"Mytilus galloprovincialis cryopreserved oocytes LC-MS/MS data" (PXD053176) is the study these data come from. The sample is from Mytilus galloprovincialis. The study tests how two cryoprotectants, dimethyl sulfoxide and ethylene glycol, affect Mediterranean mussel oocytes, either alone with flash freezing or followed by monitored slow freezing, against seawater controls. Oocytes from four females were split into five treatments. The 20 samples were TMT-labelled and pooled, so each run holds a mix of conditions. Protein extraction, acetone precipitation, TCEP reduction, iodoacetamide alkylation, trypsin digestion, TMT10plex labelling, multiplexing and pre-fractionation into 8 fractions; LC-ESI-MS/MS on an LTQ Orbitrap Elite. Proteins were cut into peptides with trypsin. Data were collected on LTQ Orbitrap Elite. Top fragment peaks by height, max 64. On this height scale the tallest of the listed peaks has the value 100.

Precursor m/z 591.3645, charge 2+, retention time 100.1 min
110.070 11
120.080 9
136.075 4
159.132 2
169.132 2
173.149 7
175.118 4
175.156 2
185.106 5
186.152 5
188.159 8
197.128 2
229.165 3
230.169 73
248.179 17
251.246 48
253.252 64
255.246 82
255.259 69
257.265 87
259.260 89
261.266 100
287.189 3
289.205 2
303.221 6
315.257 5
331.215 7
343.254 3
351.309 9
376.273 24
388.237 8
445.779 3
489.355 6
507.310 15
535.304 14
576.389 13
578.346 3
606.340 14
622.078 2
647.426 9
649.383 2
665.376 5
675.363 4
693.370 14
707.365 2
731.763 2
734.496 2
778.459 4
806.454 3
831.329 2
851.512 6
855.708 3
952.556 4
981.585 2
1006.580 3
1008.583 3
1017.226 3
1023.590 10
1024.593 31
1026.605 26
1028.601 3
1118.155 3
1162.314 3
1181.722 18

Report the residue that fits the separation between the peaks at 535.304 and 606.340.
A residue mass of 71.037, that of alanine (A), matches the observed gap of 71.036.

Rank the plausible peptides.
[+229.1629]-TGFASLK[+229.1629], probability 0.99

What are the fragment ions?
376.27 y1, 489.36 y2, 576.39 y3, 647.43 y4, 851.51 y6, 331.22 b1, 388.24 b2, 535.30 b3, 606.34 b4, 693.37 b5, 806.45 b6, 675.36 b5-H2O, 303.22 a1, 507.31 a3, 578.35 a4, 665.38 a5, 778.46 a6, 1181.72 precursor, 120.08 imm. F, 230.17 intact tag

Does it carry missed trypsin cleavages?
There are none.